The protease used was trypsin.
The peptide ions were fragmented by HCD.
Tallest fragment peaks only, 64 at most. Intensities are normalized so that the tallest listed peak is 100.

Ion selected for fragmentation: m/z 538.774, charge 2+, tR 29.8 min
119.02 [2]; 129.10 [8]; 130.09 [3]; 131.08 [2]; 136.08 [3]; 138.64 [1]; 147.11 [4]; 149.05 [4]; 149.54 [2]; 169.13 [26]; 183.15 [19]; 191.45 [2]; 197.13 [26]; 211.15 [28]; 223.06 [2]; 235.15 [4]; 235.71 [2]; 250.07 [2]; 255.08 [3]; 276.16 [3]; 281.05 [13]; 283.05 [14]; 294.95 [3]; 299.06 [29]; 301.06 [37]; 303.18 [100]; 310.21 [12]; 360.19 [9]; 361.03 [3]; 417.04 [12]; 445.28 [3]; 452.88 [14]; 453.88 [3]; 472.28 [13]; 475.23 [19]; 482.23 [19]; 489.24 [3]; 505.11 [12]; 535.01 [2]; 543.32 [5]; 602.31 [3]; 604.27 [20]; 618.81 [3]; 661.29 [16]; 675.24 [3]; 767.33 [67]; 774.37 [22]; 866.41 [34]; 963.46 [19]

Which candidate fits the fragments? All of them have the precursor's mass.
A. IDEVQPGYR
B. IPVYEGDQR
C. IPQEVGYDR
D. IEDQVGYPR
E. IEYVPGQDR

B
The matched b and y ions number 3 for A, 10 for B, 4 for C, 3 for D and 4 for E.

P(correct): 0.99
Fragment annotation: 303.18 -> y2; 475.23 -> y4; 604.27 -> y5; 767.33 -> y6; 866.41 -> y7; 963.46 -> y8; 482.23 -> y8^2; 211.15 -> b2; 310.21 -> b3; 774.37 -> b7; 183.15 -> a2; 169.13 -> PV-CO internal; 197.13 -> PV internal; 360.19 -> PVY internal; 489.24 -> PVYE internal; 136.08 -> imm Y